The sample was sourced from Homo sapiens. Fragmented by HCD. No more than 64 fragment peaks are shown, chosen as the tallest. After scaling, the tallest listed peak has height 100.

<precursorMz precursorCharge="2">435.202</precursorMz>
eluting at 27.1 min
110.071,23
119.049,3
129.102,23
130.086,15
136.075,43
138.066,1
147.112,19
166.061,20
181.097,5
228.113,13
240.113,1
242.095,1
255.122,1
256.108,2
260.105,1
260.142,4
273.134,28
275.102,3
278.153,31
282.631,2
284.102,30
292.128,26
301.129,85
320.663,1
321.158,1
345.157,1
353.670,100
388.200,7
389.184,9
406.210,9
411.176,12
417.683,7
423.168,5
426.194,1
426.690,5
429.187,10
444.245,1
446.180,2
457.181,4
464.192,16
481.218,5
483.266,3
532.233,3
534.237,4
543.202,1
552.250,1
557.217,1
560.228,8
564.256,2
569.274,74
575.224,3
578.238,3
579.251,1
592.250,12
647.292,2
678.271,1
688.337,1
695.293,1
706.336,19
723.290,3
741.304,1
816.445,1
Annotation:
110.071 → imm(H)
129.102 → y1-H2O
130.086 → y1-NH3
136.075 → imm(Y)
147.112 → y1
260.105 → QM internal
260.142 → y2-H2O
273.134 → a2
278.153 → y2
292.128 → YQ internal
301.129 → b2
345.157 → y5-NH3(2+)
353.670 → y5(2+)
388.200 → y3-H2O
389.184 → y3-NH3
406.210 → y3
423.168 → YQM internal
426.194 → p-H2O(2+)
426.690 → p-NH3(2+)
429.187 → HYQ internal
446.180 → b3-H2O
464.192 → b3
552.250 → y4-NH3
560.228 → HYQM internal
564.256 → a4
569.274 → y4
575.224 → b4-NH3
592.250 → b4
695.293 → a5
706.336 → y5
723.290 → b5
Call: YHYQMK
How sure: 0.99
Runners-up: none found
Molecular formula: C40H56N10O10S | Cleavages seen: 5 of 5 | Source protein: Endothelial lipase (LIPG, Q9Y5X9) | Taxon: Homo sapiens